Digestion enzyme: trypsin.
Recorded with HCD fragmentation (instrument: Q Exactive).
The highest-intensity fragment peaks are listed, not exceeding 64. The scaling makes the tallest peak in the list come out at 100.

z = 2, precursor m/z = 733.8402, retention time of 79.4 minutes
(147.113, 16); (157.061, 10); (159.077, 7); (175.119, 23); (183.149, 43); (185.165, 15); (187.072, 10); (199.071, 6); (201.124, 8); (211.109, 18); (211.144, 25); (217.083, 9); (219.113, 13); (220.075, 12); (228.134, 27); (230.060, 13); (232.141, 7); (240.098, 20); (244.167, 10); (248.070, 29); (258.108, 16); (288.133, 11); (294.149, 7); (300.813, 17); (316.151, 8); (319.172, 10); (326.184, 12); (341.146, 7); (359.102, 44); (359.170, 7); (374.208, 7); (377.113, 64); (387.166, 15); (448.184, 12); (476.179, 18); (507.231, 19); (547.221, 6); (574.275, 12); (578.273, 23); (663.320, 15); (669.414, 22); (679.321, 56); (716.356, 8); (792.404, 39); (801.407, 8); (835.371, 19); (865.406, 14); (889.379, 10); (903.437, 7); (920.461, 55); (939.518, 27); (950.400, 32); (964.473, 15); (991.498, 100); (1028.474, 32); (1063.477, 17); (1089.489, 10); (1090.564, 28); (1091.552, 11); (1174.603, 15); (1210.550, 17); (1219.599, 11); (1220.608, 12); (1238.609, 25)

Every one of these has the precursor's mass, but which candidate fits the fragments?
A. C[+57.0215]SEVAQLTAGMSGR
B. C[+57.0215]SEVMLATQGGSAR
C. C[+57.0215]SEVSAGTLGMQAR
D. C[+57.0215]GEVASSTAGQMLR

Selected: A, C[+57.0215]SEVAQLTAGMSGR. Series b and y, matched ions: 15 for A, 7 for B, 8 for C and 1 for D.

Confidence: very strong
Annotated peaks: 991.50 = y10, 377.11 = b3, 679.32 = y7, 920.46 = y9, 359.10 = b3-18, 792.40 = y8, 248.07 = b2, 1090.56 = y11, 578.27 = y6, 175.12 = y1, 507.23 = y5, 476.18 = b4, 230.06 = b2-18, 448.18 = a4, 220.08 = a2, 1220.61 = y12 M+1, 1219.60 = y12, 319.17 = y3, 217.08 = int(SE), 316.15 = int(SEV), 903.44 = y9-17, 232.14 = y2, 199.07 = int(SE-18), 547.22 = b5